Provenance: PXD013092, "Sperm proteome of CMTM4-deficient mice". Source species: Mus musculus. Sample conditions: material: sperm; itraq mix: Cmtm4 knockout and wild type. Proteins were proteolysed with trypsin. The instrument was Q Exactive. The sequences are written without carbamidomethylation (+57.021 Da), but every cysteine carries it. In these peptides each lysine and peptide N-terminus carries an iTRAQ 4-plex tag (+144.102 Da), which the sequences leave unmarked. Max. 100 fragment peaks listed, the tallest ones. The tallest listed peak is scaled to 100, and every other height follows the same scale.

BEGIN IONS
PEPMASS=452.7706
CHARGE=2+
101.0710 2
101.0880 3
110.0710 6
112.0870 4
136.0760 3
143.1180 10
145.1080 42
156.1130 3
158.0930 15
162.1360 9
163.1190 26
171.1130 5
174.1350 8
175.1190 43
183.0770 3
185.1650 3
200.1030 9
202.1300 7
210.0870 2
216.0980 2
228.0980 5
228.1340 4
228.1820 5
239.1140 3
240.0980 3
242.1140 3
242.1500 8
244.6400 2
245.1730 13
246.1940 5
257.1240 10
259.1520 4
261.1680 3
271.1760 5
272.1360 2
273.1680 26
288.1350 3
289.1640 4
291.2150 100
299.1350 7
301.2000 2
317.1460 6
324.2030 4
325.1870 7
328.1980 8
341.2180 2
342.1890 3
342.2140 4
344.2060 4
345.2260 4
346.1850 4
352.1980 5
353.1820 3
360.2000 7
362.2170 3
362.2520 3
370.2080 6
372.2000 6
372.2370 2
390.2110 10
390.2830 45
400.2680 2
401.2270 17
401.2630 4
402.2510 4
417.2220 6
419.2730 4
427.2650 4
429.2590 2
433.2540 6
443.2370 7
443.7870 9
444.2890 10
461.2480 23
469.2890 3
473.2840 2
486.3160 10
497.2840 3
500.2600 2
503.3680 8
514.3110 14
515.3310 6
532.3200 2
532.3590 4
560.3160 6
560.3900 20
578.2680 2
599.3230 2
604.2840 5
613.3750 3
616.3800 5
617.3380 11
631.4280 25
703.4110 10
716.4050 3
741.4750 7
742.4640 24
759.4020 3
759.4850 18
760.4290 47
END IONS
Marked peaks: 175.1190 is y1, 345.2260 is y3, 444.2890 is y4, 515.3310 is y5, 616.3800 is y6, 703.4110 is y7, 202.1300 is b1, 289.1640 is b2, 390.2110 is b3, 461.2480 is b4, 560.3160 is b5, 617.3380 is b6, 158.0930 is y1-NH3, 271.1760 is y2-NH3, 328.1980 is y3-NH3, 427.2650 is y4-NH3, 372.2000 is b3-H2O, 443.2370 is b4-H2O, 599.3230 is b6-H2O, 174.1350 is a1, 261.1680 is a2, 362.2170 is a3, 433.2540 is a4, 532.3200 is a5, 228.1340 is int. AVG, 341.2180 is int. AVGI, 112.0870 is imm(R-NH3), 145.1080 is cleaved tag
Ranked matches:
1. GSTAVGIR | 99%
Chemical formula: C35[13C]3H69N12[15N]O12; Mass error: +0.8 ppm; Share of listed intensity explained: 29%; Bonds covered: 7 of 7; Protein match: Proteasome subunit alpha type-8 (Psma8, Q9CWH6); Precursor neutral mass: 903.527 Da; Residues whose order the peaks leave open: none